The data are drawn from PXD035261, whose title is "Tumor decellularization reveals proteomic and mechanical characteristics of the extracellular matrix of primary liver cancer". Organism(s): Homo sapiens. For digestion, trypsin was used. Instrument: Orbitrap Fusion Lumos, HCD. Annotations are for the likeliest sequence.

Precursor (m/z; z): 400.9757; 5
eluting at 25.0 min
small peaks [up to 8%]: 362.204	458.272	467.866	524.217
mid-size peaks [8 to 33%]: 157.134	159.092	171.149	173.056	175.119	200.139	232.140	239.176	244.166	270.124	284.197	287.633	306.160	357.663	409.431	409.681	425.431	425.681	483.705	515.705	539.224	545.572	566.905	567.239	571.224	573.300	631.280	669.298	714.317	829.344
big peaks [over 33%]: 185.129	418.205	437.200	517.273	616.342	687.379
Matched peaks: 437.200 -> y(3), 175.119 -> y(1), 159.092 -> W immonium, 306.160 -> y(2), 631.280 -> y(5), 483.705 -> y(8)-CH4SO^2, 515.705 -> y(8)^2, 714.317 -> y(6)-CH4SO, 829.344 -> y(7)-CH4SO, 287.633 -> y(4)^2, 571.224 -> y(9)-NH3^2, 467.866 -> y(11)^3
Top candidate: IGDQWDKQHDM(ox)GHMMR (very likely, 90%)
Modified residues: oxidation on M11; Theoretical neutral mass: 1999.8451 Da; Backbone bonds with an ion: 7 of 15; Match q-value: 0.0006; Protein: Fibronectin (FN1, P02751); Position in protein: 480-495; Species: Homo sapiens